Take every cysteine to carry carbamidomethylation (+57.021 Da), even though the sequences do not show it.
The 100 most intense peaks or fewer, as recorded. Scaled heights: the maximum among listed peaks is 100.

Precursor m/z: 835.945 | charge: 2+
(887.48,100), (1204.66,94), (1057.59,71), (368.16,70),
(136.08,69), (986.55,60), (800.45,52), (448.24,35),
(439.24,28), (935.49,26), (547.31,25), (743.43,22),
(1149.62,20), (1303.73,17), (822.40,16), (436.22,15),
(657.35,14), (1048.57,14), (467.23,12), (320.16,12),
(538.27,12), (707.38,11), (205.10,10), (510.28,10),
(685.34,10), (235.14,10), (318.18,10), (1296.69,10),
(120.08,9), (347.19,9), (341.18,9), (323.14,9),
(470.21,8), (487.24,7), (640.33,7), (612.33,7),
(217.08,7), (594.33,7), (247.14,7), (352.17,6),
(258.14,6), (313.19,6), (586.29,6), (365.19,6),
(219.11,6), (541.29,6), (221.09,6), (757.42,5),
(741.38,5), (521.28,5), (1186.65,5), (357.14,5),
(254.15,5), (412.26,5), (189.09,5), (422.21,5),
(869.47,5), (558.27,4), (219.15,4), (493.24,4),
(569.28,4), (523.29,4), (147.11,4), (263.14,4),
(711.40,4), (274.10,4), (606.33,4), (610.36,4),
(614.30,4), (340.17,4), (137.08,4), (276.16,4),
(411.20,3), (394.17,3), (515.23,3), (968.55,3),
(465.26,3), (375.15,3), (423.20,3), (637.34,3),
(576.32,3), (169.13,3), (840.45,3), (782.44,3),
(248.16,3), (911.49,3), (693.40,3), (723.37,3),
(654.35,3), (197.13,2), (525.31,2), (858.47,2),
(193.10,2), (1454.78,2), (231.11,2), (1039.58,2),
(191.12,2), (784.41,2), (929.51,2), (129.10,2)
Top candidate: FGYVFAVSGPVVTAEK
Reliability: 99%
PTMs: none; Monoisotopic mass: 1669.8716 Da; Protein: H(+)-transporting two-sector ATPase (LOC113496116, A0A7E5VRS4); Organism: Trichoplusia ni
Fragment annotation:
- 120.08: Imm-F
- 129.10: y1-18
- 136.08: Imm-Y
- 137.08: Imm-Y+i
- 147.11: y1
- 169.13: internal-PV-28
- 191.12: internal-FA-28
- 193.10: internal-GY-28
- 197.13: internal-PV
- 205.10: b2
- 219.11: internal-FA
- 219.15: internal-VF-28
- 221.09: internal-GY
- 235.14: internal-YV-28
- 247.14: internal-VF
- 254.15: internal-GPV
- 258.14: y2-18
- 263.14: internal-YV
- 318.18: internal-VFA
- 320.16: internal-GYV
- 340.17: a3
- 341.18: internal-VSGP
- 347.19: y3
- 368.16: b3
- 448.24: y4
- 467.23: b4
- 547.31: y5
- 614.30: b5
- 685.34: b6
- 743.43: y7
- 782.44: y8-18
- 784.41: b7
- 800.45: y8
- 869.47: y9-18
- 887.48: y9
- 968.55: y10-18
- 986.55: y10
- 1039.58: y11-18
- 1057.59: y11
- 1186.65: y12-18
- 1204.66: y12
- 1303.73: y13

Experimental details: The study covers Spodoptera frugiperda and Trichoplusia ni. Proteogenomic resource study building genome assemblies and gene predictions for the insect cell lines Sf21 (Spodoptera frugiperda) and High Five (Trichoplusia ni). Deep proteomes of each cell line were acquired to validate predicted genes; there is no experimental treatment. Recorded for this sample: strain: High Five; material: cells; extract: tryptic peptides, high pH reversed-phase prefractionated; method: MaxQuant Andromeda peak list, HCD FTMS. Digestion: trypsin. Multiply charged fragments may be listed at their singly charged m/z, since the data were charge-deconvoluted.